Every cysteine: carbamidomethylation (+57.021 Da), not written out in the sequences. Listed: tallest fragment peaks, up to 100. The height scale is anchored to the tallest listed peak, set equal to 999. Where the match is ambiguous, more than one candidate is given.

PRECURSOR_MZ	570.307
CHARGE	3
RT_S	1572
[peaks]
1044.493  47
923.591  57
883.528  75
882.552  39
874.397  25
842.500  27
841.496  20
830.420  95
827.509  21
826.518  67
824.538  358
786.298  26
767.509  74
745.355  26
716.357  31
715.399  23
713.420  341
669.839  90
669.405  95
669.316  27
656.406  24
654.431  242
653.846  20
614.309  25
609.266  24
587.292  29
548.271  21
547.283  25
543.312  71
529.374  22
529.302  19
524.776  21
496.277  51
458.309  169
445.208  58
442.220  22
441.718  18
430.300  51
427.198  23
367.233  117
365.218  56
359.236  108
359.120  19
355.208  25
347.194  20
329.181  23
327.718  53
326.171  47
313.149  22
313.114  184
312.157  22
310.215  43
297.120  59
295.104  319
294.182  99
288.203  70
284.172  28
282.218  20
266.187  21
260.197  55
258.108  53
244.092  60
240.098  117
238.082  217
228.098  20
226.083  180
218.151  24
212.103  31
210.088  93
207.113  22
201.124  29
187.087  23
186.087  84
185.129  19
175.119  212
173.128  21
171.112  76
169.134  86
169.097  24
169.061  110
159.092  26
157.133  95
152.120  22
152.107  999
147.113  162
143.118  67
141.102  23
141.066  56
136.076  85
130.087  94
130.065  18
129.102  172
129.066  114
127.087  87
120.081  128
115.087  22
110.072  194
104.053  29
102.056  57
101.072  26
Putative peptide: GQNEDQNVGIK[Crotonyl]VALR [firm, 99%]
Modified residues: crotonylation on K11 | Explained intensity: 20% | Bond coverage: 9 of 14 | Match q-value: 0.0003 | Protein match: Chaperonin GroEL (groEL, P0A6F7) | Location: 431-445 | Stretches of unproven order: G1-Q2, N3-N7
Peak labels:
* 101.07 = Imm-Q
* 102.06 = Imm-E
* 169.06 = b2-17
* 175.12 = y1
* 186.09 = b2
* 288.20 = y2
* 327.72 = y5^2
* 359.24 = y3
* 458.31 = y4
* 654.43 = y5
* 767.51 = y6
* 786.30 = b7
* 824.54 = y7

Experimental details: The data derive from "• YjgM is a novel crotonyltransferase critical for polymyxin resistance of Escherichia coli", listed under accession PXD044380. The specimen is from Escherichia coli. Recorded for this sample: material: whole-cell protein; genotype: wild type; extract: crotonyl-lysine peptide enrichment. The digestion used trypsin. Acquired on Q Exactive with HCD.